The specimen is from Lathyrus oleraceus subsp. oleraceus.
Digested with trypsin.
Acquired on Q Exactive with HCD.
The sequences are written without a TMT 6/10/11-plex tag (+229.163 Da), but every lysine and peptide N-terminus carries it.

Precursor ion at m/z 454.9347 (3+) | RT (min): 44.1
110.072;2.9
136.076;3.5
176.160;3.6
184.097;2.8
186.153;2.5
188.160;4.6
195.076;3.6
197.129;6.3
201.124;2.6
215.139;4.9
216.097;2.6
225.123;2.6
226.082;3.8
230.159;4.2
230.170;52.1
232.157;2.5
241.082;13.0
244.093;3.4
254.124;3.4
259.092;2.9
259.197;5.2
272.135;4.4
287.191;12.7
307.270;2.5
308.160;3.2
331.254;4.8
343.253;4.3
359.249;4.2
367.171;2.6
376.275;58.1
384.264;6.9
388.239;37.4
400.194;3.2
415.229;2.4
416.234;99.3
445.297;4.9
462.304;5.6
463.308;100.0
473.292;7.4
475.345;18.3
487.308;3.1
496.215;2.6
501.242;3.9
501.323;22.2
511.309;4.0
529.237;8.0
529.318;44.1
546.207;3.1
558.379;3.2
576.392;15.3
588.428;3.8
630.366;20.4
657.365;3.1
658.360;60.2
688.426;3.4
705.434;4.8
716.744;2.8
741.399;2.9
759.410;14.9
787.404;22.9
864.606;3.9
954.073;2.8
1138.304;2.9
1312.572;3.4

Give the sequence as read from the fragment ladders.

The neutral mass calculated from the precursor m/z 454.9347 and charge 3+ is 1361.782 Da.

Stepping through the y ions from the C-terminus, beginning from water plus a proton (19.018):
y1 376.275: +357.257 = K(+229.16)
y2 463.308: +87.033 = S
y3 576.392: +113.084 = L/I
y4 705.434: +129.042 = E
What is left from the last y ion to MH+: 657.36 = a stretch that the mass alone does not identify

b series, N-terminal end first, starting from the mass of a proton (1.007):
b1 287.191: +286.184 = G with the terminal +229.16
b2 416.234: +129.043 = perhaps E
b3 529.318: +113.084 = L/I
b4 658.360: +129.042 = E
b5 787.404: +129.044 = E
From the last b ion to the whole peptide (MH+ - H2O): 557.37 = a stretch that the mass alone does not identify

These singly charged ions give only part of the sequence: G<gap 129.043>LEELSK. Leu and Ile weigh the same, so both are written L.

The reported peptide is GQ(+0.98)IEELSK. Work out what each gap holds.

Gap 129.043 -> Q(+0.98) (129.043)
Its calculated mass is 1361.781 Da, and the precursor gives 1361.782.

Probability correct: 99%
Annotated peaks: y2 463.31, b2 416.23, b4 658.36, y1 376.28, whole tag 230.17, b3 529.32, a2 388.24, b5 787.40, a3 501.32, a4 630.37, y3 576.39, a5 759.41, int(EE-H2O) 241.08, b1 287.19, a1 259.20, y2-H2O 445.30, y4 705.43, y1-NH3 359.25, b3-H2O 511.31, y3-H2O 558.38, int(EE) 259.09, int(LS) 201.12, y2 2+ 232.16